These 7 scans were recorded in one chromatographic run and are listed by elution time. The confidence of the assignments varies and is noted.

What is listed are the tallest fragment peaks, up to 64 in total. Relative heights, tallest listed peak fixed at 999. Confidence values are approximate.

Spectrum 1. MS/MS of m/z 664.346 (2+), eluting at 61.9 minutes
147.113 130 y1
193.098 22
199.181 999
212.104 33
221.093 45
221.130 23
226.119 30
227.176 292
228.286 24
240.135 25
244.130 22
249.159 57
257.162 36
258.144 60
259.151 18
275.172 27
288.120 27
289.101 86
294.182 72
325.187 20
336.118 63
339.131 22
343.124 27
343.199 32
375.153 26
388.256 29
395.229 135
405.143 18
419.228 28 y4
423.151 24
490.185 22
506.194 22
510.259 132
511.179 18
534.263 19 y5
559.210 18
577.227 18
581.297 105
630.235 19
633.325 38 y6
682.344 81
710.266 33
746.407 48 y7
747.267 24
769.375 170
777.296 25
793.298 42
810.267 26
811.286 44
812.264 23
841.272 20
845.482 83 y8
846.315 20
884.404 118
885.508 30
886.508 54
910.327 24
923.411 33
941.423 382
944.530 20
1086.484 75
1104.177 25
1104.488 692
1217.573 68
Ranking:
* N(+0.98)GPNVVLVDGQSK (more likely than not)
* N(+0.98)GPNVVLVDGSQK (less likely)
* NGPN(+0.98)VVLVDGQSK (less likely)

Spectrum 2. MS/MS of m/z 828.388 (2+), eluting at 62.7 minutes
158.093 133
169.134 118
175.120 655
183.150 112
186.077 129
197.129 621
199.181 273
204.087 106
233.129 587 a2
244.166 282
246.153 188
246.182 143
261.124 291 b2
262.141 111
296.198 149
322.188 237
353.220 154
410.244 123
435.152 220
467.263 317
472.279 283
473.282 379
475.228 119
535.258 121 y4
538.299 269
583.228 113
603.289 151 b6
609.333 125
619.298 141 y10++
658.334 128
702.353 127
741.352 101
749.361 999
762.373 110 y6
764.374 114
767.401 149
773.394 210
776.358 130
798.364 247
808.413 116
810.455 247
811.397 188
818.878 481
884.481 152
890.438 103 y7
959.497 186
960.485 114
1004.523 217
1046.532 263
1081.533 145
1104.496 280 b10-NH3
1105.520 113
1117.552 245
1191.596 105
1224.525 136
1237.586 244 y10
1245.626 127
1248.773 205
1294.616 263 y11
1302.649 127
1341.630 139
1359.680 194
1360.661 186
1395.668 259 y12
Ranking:
* PYTGPSYQQVEQMK (almost certain)

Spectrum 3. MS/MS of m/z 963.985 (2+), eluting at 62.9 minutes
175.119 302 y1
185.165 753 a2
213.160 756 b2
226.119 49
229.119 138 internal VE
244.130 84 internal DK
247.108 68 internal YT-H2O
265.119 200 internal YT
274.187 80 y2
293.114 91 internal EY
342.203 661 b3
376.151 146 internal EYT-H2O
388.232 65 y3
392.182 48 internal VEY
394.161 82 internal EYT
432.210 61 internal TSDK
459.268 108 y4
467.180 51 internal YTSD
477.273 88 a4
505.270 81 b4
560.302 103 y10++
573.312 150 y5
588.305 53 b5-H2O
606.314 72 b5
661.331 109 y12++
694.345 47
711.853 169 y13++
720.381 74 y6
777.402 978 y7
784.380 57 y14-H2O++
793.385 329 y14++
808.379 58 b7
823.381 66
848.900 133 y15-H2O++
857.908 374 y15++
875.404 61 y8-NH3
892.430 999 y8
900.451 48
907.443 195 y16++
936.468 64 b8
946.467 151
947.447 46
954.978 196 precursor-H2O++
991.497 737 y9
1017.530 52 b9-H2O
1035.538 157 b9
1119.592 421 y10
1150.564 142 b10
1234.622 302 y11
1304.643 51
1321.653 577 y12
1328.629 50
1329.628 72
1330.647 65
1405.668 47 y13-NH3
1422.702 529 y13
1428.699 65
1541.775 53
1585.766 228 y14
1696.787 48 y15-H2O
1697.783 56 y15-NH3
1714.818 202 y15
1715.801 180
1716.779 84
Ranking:
* IVEYTSDKVN(+0.98)GFNANVR (almost certain)

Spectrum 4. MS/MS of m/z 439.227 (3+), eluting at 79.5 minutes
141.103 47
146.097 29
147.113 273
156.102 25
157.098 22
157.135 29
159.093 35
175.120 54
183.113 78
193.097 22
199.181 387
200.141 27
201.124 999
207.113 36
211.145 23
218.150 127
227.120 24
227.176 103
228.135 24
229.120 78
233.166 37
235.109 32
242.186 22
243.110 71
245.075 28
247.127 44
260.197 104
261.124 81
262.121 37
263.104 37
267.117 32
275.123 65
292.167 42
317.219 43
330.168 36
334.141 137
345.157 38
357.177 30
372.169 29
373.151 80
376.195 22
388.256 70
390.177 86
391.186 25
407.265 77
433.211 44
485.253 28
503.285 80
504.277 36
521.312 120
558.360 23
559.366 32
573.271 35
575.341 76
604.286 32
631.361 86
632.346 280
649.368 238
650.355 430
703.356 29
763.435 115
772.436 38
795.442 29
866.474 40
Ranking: unassigned

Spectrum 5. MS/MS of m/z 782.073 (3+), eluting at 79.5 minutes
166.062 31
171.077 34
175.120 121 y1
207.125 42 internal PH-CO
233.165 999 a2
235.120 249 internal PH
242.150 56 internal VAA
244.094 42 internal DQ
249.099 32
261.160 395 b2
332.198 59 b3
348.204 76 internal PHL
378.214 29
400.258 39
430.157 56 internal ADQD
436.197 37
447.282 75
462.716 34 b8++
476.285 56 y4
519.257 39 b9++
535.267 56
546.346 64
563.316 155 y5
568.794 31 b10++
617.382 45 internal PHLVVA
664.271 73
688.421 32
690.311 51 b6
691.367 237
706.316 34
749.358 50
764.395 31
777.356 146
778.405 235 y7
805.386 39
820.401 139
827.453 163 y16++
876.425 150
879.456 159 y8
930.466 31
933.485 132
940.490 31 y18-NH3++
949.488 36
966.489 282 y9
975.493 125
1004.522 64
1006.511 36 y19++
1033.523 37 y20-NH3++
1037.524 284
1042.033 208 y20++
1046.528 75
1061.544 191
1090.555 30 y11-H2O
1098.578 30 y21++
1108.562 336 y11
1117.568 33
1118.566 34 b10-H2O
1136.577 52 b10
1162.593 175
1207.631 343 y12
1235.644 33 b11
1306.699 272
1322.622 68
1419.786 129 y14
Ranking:
* FLADQDPHLVVAASTSQSSTLR as its M+1 isotope (almost certain)

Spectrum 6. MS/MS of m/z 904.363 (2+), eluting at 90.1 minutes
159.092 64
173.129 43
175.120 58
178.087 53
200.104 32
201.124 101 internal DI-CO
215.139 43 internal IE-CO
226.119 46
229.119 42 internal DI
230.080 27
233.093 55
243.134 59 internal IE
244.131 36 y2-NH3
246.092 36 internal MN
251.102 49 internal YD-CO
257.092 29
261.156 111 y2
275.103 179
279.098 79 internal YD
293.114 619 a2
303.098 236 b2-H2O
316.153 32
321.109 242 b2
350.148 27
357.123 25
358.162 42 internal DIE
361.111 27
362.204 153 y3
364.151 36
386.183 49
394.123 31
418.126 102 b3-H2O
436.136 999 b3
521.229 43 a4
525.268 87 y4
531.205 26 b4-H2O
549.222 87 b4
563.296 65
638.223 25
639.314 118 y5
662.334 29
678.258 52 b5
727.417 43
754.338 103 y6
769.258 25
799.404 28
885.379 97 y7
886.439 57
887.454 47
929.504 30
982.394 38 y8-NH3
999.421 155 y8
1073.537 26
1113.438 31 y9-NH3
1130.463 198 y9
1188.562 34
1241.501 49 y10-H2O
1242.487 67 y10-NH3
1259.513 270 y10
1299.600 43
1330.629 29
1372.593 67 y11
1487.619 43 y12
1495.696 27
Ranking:
* (+42.01)-DYDIEMNMDNYTNK (more likely than not)

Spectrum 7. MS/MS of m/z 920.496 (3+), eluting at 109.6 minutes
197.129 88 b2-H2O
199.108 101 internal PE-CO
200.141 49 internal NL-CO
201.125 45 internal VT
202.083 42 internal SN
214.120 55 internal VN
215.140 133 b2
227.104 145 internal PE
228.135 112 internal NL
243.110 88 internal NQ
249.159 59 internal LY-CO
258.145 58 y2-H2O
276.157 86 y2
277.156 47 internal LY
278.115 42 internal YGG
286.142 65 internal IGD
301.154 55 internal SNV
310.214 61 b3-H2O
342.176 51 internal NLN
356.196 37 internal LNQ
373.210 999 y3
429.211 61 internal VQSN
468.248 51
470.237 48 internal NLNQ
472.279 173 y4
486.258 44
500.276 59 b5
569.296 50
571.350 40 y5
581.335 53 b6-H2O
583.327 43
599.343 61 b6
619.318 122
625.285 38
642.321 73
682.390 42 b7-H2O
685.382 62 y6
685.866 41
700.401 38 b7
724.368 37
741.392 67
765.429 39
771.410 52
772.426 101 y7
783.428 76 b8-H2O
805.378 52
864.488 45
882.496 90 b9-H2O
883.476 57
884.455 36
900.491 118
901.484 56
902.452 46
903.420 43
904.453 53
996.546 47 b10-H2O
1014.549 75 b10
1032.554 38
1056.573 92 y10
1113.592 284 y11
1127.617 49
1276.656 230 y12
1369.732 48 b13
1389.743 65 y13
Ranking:
* LTIGDVTTVNLNQLYGGVQSNVVPEK as its M+1 isotope (almost certain)

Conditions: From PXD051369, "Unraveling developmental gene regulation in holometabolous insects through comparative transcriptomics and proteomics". The sample was prepared from Bombyx mori. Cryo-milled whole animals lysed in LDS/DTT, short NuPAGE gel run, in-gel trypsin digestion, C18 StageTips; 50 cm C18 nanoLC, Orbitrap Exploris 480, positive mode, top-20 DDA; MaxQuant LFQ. Experimental condition: material: whole animal; time: pupa, day 3 post-pupation; stage: pupa. Peptides were produced with trypsin as the protease. For these measurements the instrument was Orbitrap Exploris 480 and fragmentation was done by HCD.